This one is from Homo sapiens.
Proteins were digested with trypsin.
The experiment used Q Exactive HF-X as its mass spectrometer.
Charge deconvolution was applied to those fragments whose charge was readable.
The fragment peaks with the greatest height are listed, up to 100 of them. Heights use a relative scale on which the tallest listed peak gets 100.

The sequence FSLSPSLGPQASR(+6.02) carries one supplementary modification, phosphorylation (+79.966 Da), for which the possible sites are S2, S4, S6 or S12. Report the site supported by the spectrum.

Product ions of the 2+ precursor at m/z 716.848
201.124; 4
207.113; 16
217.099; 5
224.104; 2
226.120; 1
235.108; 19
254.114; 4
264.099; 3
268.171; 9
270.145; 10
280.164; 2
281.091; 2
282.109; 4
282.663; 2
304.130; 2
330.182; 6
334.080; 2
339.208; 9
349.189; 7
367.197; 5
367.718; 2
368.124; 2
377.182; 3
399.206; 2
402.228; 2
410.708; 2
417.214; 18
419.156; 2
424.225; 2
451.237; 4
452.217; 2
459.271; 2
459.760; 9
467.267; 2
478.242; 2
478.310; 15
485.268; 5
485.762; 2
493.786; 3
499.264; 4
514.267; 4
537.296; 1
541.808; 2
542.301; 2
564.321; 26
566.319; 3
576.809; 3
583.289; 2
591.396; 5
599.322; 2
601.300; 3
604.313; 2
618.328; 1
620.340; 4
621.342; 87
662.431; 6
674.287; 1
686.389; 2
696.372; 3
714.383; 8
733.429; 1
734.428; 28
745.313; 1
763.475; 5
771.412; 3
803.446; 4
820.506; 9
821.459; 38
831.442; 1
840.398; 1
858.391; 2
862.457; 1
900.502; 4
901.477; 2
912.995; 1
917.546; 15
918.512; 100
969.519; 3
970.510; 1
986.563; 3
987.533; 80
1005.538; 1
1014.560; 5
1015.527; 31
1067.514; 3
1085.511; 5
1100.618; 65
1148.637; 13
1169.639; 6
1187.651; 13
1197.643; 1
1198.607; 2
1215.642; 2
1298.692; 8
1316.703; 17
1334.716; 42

Agreement with b(2) at 235.108 and y(10) at 1085.511 is found for S4 but not for S2. y(9)²⁺ at 459.760, y(8) at 821.459 and y(9) at 918.512 can be matched with the modification on S4, but not with it on S6. The fragment evidence, y(6) at 621.342, y(8) at 821.459 and y(9) at 918.512, agrees with S4 but not with S12. The site is S4, and the peptide is written FSLS(+79.97)PSLGPQASR(+6.02).

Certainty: 99%
Peak annotations:
- int SL, 201.124
- a(2), 207.113
- b(2)-H2O, 217.099
- int PQ, 226.120
- b(2), 235.108
- y(2), 268.171
- int LS(+79.97), 281.091
- b(3)-H2O, 330.182
- y(3), 339.208
- y(7)²⁺, 367.718
- int SLS(+79.97), 368.124
- y(8)-H2O²⁺, 402.228
- b(4)-H3PO4, 417.214
- y(9)²⁺, 459.760
- y(4), 467.267
- b(5)-H3PO4, 514.267
- y(5), 564.321
- b(6)-H3PO4, 601.300
- y(6)-NH3, 604.313
- y(6), 621.342
- b(7)-H3PO4, 714.383
- y(7), 734.428
- b(8)-H3PO4, 771.412
- y(8)-H2O, 803.446
- y(8), 821.459
- y(9)-H2O, 900.502
- y(9)-NH3, 901.477
- y(9), 918.512
- y(10)-H3PO4, 987.533
- y(10), 1085.511
- y(11)-H3PO4, 1100.618
- y(12)-H3PO4, 1187.651